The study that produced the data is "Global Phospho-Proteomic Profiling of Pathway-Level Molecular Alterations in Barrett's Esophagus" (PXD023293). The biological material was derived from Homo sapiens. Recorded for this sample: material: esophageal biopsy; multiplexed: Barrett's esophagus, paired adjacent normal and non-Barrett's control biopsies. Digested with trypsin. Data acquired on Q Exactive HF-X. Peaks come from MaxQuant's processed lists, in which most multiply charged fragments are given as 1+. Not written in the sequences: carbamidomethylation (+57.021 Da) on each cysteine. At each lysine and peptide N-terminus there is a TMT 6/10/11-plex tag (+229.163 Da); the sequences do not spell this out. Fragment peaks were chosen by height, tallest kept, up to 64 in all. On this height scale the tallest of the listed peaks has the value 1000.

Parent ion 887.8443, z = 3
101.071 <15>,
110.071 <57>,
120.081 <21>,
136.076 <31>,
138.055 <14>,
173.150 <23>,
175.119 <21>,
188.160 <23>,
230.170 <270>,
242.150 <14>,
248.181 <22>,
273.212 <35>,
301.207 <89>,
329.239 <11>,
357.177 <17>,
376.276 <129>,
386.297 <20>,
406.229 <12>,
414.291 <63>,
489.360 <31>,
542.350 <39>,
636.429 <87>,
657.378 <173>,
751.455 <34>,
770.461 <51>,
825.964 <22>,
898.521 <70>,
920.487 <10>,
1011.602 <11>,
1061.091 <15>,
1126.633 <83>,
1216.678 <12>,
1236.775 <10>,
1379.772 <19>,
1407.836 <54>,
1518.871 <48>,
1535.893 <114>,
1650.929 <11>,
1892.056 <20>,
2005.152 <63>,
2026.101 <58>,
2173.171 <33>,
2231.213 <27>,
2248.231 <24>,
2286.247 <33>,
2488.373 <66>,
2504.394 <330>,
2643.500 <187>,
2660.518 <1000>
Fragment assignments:
mz,ion
101.07,Imm-Q
120.08,Imm-F
230.17,intact tag
242.15,LQ internal
273.21,a1
301.21,b1
357.18,LQD internal
376.28,y1
386.30,a2
414.29,b2
489.36,y2
542.35,b3
636.43,y3
657.38,b4
751.46,y4
770.46,b5
825.96,y10 2+
898.52,b6
1011.60,b7
1126.63,b8
1236.78,y6
1407.84,y8
1518.87,y9-NH3
1535.89,y9
1650.93,y10
1892.06,y12
2005.15,y13
2026.10,b14
2173.17,b15
2231.21,y15-NH3
2248.23,y15
2286.25,b16
Rank 1: ALQDLQLDQGNQKDFIK 0.99
Error: +0.2 ppm
Intensity explained: 49%
Bond coverage: 14 of 16
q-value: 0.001
From protein: Leucine zipper transcription factor-like protein 1 (LZTFL1, Q9NQ48)
Species: Homo sapiens